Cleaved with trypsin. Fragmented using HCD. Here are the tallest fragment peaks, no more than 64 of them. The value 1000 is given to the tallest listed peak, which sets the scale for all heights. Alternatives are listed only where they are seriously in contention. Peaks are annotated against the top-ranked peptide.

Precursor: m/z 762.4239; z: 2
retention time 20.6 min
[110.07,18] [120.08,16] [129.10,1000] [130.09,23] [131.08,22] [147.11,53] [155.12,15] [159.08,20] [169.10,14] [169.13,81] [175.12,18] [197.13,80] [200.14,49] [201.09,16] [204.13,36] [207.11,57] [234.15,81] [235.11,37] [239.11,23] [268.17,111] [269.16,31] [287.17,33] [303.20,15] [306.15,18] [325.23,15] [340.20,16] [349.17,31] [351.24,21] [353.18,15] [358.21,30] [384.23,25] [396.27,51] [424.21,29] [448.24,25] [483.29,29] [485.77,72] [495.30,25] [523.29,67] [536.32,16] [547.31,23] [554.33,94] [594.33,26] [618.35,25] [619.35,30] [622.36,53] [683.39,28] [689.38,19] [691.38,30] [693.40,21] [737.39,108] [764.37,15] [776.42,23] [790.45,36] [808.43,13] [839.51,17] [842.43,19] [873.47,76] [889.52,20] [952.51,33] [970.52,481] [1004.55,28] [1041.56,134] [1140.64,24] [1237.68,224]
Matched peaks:
| m/z | ion |
|---|---|
| 129.10 | y1-H2O |
| 130.09 | y1-NH3 |
| 131.08 | a2 |
| 147.11 | y1 |
| 159.08 | b2 |
| 169.10 | AP internal |
| 169.13 | PV-CO internal |
| 197.13 | PV internal |
| 200.14 | AK internal |
| 234.15 | y2 |
| 268.17 | PVA internal |
| 269.16 | b3-H2O |
| 287.17 | b3 |
| 349.17 | y3 |
| 353.18 | APPS internal |
| 384.23 | b4 |
| 448.24 | y4 |
| 483.29 | b5 |
| 485.77 | y10^2 |
| 523.29 | PPSAAV internal |
| 536.32 | b6-H2O |
| 547.31 | y5 |
| 554.33 | b6 |
| 618.35 | y6 |
| 619.35 | y13^2 |
| 683.39 | y14^2 |
| 689.38 | y7 |
| 776.42 | y8 |
| 873.47 | y9 |
| 952.51 | y10-H2O |
| 970.52 | y10 |
| 1041.56 | y11 |
| 1140.64 | y12 |
| 1237.68 | y13 |
Ranking:
  SAKPVAPPSAAVVDSK, 99%
Modifications: none | Molecular formula: C67H114N18O22 | Calculated mass: 1522.8355 Da | Precursor error: -1.5 ppm | Bond coverage: 14 of 15 | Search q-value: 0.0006 | Peptide ends: one end was not made by the enzyme